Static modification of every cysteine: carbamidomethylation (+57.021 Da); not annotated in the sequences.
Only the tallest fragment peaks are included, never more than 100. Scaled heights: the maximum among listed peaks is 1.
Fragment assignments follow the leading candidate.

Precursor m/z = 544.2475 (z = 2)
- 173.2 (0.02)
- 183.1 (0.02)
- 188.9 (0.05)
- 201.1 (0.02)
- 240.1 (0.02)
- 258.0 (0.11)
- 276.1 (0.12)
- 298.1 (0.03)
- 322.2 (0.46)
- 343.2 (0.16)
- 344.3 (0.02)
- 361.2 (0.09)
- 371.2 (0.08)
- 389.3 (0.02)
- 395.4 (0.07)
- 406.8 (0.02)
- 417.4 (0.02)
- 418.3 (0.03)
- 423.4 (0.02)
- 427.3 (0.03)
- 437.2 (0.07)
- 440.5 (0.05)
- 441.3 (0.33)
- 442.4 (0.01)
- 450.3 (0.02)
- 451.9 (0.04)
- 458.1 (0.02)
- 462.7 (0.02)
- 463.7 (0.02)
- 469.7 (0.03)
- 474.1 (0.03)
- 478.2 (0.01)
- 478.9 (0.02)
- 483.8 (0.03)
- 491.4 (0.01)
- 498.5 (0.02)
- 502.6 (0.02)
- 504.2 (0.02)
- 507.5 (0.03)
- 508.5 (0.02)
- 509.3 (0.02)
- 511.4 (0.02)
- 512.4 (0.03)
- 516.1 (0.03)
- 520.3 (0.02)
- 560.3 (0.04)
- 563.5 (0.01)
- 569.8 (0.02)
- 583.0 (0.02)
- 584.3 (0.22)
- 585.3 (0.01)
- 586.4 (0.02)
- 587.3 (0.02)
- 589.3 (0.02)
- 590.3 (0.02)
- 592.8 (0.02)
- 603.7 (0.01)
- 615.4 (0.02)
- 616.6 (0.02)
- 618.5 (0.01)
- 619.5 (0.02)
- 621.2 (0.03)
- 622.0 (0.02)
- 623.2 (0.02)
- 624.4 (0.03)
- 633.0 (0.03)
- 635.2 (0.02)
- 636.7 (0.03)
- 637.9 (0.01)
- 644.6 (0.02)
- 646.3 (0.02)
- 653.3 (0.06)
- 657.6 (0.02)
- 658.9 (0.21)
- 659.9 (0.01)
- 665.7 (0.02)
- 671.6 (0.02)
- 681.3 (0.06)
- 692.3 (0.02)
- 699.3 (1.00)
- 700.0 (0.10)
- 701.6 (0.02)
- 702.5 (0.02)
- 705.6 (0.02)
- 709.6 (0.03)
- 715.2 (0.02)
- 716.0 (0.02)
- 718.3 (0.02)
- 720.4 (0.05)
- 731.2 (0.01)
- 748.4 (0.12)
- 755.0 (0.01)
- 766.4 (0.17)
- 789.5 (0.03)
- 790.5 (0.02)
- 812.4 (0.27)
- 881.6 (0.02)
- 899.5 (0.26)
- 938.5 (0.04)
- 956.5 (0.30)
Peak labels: 322.2 is y2 | 437.2 is y3 | 584.3 is y4 | 699.3 is y5 | 812.4 is y6 | 899.5 is y7 | 956.5 is y8 | 276.1 is b3 | 389.3 is b4 | 504.2 is b5 | 766.4 is b7 | 681.3 is y5-18 | 441.3 is y7-18^2 | 938.5 is y8-18 | 258.0 is b3-18 | 371.2 is b4-18 | 748.4 is b7-18 | 361.2 is a4 | 585.3 is y4 13C
Candidate: MGSIS(+27.99)FDFR (prob. 90%)
Formula: C48H70N12O15S; Calculated mass: 1086.4804 Da; Mass error: +0.0 ppm; Share of listed intensity explained: 62%; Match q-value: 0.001

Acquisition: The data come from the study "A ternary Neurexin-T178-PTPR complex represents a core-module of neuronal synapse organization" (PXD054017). Organisms in this study: Mus musculus and Rattus norvegicus. The digesting enzyme was trypsin. Fragment m/z values are accurate only to about 0.5.